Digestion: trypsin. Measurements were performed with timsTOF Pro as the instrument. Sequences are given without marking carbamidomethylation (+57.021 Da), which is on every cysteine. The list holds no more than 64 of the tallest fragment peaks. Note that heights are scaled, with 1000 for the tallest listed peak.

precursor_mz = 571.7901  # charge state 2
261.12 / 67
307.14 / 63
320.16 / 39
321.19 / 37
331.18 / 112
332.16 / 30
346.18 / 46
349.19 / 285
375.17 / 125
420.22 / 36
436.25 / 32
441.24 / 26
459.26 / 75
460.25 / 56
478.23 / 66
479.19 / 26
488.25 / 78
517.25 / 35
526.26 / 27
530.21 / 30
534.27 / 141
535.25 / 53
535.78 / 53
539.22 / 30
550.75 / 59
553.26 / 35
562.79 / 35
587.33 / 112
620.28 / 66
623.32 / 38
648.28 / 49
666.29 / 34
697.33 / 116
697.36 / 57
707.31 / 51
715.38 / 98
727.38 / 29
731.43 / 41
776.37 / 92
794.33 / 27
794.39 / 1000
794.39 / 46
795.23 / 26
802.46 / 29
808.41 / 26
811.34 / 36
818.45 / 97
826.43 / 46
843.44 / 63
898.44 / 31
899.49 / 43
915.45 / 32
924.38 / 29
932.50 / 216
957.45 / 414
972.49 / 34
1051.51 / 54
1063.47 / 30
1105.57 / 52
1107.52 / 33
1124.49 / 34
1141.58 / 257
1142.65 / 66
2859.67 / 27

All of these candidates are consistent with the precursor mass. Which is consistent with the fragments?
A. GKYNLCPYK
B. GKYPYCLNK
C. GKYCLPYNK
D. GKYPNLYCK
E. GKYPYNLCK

Answer: E
The matched b and y ions number 3 for A, 5 for B, 3 for C, 5 for D and 7 for E.

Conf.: confident, 99%
Peak assignments: 307.14 -> y2, 420.22 -> y3, 534.27 -> y4, 697.33 -> y5, 794.39 -> y6, 957.45 -> y7, 349.19 -> b3, 331.18 -> b3-H2O, 332.16 -> b3-NH3, 321.19 -> a3, 261.12 -> internal YP, 375.17 -> internal PYN, 648.28 -> internal PYNLC
Looks chimeric with: GLEQQQLGNR, charge 2, m/z 571.80; its peaks: 346.18 -> y3, 459.26 -> y4, 715.38 -> y6, 843.44 -> y7, 972.49 -> y8